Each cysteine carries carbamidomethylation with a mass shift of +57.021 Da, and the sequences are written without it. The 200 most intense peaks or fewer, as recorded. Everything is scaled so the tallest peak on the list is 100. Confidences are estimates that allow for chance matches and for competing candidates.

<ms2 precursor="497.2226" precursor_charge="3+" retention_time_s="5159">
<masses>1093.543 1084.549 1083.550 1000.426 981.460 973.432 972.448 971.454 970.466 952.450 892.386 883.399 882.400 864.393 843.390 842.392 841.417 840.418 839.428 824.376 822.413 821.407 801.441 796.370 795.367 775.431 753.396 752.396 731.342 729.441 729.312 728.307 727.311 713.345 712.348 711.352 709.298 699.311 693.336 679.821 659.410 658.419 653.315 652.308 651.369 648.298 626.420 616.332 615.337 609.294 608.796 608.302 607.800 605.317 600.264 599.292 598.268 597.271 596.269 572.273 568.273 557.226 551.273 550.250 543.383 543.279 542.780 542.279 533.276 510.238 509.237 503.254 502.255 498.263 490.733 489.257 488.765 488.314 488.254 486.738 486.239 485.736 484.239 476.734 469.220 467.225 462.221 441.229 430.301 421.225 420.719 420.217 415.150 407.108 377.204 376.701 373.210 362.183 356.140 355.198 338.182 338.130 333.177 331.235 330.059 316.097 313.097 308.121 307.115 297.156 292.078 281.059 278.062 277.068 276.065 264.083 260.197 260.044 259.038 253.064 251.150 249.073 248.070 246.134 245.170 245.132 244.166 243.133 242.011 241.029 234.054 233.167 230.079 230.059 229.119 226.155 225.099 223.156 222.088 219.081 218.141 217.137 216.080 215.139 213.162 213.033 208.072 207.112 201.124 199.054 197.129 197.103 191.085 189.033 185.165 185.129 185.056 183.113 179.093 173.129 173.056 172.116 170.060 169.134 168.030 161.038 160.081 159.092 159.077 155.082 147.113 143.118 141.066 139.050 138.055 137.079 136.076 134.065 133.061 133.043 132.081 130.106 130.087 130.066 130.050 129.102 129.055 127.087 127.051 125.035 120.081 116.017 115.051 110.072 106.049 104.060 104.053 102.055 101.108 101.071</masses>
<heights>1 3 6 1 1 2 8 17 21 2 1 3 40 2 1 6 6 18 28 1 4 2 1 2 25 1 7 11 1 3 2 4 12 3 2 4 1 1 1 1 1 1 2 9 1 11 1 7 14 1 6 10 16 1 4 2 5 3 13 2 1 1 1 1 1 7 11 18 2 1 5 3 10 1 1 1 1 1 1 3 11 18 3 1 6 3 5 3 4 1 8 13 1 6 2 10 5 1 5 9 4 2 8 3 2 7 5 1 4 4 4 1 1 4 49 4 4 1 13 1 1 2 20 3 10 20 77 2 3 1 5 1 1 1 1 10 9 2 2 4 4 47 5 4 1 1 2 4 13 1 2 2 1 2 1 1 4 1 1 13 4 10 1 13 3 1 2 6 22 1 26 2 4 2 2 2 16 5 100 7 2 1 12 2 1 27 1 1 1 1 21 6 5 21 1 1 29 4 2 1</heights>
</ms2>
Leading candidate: DCMLMSHLEEPK (high, 99%)
Calculated mass: 1488.6411 Da
Intensity explained: 44%
Bonds covered: 10 of 11
Protein match: Importin-11 (IPO11, Q9UI26)
Species: Homo sapiens
Precursor neutral mass: 1488.646 Da
Residues the ladder does not order: D1-C2
Ion assignments:
101.108 → imm(K)
102.055 → imm(E)
104.053 → imm(M)
110.072 → imm(H)
129.102 → y1-18
130.087 → y1-17
133.043 → imm(C(cam))
147.113 → y1
226.155 → y2-18
244.166 → y2
245.170 → y2 13C
248.070 → a2
249.073 → a2 13C
276.065 → b2
277.068 → b2 13C
338.130 → internal MSH-18
338.182 → internal SHL
355.198 → y3-18
356.140 → internal MSH
373.210 → y3
376.701 → y6^2+
377.204 → y6^2+ 13C
407.108 → b3
420.217 → y7^2+
420.719 → y7^2+ 13C
421.225 → y7^2+ 13C2
467.225 → internal SHLE
469.220 → internal LMSH
476.734 → y8-18^2+
484.239 → y4-18
485.736 → y8^2+
486.239 → y8^2+ 13C
486.738 → y8^2+ 13C2
502.255 → y4
503.254 → y4 13C
509.237 → internal HLEE
510.238 → internal HLEE 13C
533.276 → y9-18^2+
542.279 → y9^2+
542.780 → y9^2+ 13C
543.279 → y9^2+ 13C2
599.292 → y10-17^2+
607.800 → y10^2+
608.302 → y10^2+ 13C
615.337 → y5
752.396 → y6
753.396 → y6 13C
839.428 → y7
952.450 → y8-18
970.466 → y8
1083.550 → y9
1084.549 → y9 13C

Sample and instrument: This one is from Homo sapiens. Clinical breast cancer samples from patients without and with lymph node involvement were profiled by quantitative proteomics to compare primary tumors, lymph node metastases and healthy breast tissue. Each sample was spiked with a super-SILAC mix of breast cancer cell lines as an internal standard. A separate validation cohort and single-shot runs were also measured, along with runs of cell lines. Recorded for this sample: strain: MCF7; material: cell line. Peptides were generated by digestion with trypsin. Fragmentation used: HCD.